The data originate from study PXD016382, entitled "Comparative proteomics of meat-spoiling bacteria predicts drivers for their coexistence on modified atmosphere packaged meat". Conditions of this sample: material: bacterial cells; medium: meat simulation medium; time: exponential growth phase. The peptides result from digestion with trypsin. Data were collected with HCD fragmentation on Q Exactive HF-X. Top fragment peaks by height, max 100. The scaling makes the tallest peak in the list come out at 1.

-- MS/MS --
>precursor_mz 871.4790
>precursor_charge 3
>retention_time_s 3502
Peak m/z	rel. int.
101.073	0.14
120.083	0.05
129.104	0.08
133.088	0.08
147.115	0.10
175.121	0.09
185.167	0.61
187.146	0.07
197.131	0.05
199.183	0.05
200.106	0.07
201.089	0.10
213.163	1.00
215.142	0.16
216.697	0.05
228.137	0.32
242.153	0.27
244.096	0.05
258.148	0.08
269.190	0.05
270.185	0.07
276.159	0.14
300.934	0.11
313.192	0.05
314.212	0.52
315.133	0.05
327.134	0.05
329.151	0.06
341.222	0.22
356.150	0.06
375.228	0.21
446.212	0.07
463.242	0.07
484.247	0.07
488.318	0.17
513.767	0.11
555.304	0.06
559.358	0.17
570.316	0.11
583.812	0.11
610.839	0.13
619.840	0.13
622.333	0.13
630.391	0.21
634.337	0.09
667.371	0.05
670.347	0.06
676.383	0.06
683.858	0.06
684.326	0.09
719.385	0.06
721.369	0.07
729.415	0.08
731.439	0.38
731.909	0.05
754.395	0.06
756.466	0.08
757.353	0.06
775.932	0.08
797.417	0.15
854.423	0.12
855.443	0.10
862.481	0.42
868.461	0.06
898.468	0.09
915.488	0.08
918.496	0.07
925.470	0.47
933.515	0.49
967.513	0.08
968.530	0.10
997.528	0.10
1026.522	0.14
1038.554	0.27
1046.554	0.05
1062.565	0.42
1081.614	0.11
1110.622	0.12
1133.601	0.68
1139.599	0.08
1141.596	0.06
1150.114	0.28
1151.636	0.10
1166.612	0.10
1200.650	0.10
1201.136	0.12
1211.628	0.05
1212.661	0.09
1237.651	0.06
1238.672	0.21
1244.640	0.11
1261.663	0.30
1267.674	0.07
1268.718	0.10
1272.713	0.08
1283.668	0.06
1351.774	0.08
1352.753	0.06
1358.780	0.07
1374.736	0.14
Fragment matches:
101.073: imm(Q)
129.104: y1-H2O
147.115: y1
185.167: a2
187.146: int LT-CO
197.131: int LT-H2O
200.106: int QA
201.089: int AE
213.163: b2
215.142: int LT
242.153: int LQ
258.148: y2-H2O
276.159: y2
313.192: int IQA
314.212: b3
329.151: int QAE
356.150: int PEE
375.228: y3
484.247: int PEEK
488.318: y4
559.358: y5
610.839: b11-H2O++
619.840: b11++
622.333: y12-H2O++
630.391: y6
667.371: b12-H2O++
676.383: b12++
684.326: int PEEKAE
731.439: y7
731.909: b13-NH3++
775.932: b14++
862.481: y8
933.515: y9
997.528: b9
1062.565: y10
1110.622: b10
1133.601: y11
1141.596: y21-NH3++
1150.114: y21++
1200.650: y22++
1238.672: b11
1244.640: y12-NH3
1261.663: y12
1351.774: b12
1374.736: y13
Suggested sequence: VLTPEEKAELQIQAEAMTAALVEK
How sure: secure, 99%
Chemical formula: C114H194N28O39S
Mass error: +14.3 ppm
Share of listed intensity explained: 63%
Bond coverage: 17 of 23
Source protein: Aldehyde-alcohol dehydrogenase (adhE, A0AB35G039)
Residues: 13-36
Residues the ladder does not order: V1-L2, P4-E9